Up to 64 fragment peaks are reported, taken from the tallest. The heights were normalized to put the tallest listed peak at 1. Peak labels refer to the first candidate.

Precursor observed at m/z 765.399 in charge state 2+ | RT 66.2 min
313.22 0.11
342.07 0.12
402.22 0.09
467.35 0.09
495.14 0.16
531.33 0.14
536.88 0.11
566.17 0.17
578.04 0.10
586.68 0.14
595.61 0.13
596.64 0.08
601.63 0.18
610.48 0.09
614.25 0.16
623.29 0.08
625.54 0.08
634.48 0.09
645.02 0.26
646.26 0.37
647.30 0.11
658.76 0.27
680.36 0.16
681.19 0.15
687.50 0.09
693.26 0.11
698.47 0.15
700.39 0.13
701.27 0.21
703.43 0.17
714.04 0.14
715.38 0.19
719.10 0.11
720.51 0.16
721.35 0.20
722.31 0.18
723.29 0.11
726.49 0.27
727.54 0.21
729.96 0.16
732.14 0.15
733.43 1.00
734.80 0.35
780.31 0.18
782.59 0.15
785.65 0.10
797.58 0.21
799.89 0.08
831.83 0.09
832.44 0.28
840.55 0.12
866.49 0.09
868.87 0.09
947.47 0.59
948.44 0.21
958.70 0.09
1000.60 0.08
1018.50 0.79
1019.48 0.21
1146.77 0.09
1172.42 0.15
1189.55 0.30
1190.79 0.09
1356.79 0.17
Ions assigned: 313.22 [a4 or y3-H2O]; 402.22 [y4]; 531.33 [y5]; 595.61 [y11++]; 645.02 [y12++]; 646.26 [y6]; 647.30 [y6 M+1]; 680.36 [b7-H2O or y13++]; 698.47 [b7]; 715.38 [y7-H2O]; 729.96 [y14++]; 733.43 [y7]; 797.58 [b8]; 832.44 [y8]; 866.49 [b9-H2O]; 947.47 [y9]; 948.44 [y9 M+1]; 1018.50 [y10]; 1019.48 [y10 M+1]; 1189.55 [y11]
Suggested sequence: AVAVK(carb)ADVSDEAGVR
ID confidence: 0.90
Mods: carbamylation on K5
Chemical formula: C63H108N20O24
Calculated mass: 1528.7845 Da
Matched intensity: 47%
Observed mass: 1528.783 Da
Stretches of unproven order: V2-A3, A12-R15

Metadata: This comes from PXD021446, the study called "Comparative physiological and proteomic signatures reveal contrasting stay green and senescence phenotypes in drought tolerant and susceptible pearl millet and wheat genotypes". Organisms in this study: Triticum aestivum and [Pennisetum] glaucum subsp. monodii. Comparative physiological and proteomic study of drought stress responses in drought-tolerant and susceptible genotypes of pearl millet (843-22B, ICTP8203) and wheat (White Fife, TRI 5630). Roots, leaves and seeds were collected from well-watered control and drought-stressed plants with four biological replicates per condition to define stay-green and senescence proteome signatures. Sample conditions: extract: total protein, SDS-PAGE pre-fractionated, in-gel tryptic digest. Enzymatic digestion was performed using trypsin. Spectra were acquired by CID fragmentation; the instrument was LTQ Orbitrap Elite. Expect fragment mass errors of up to 0.5 m/z.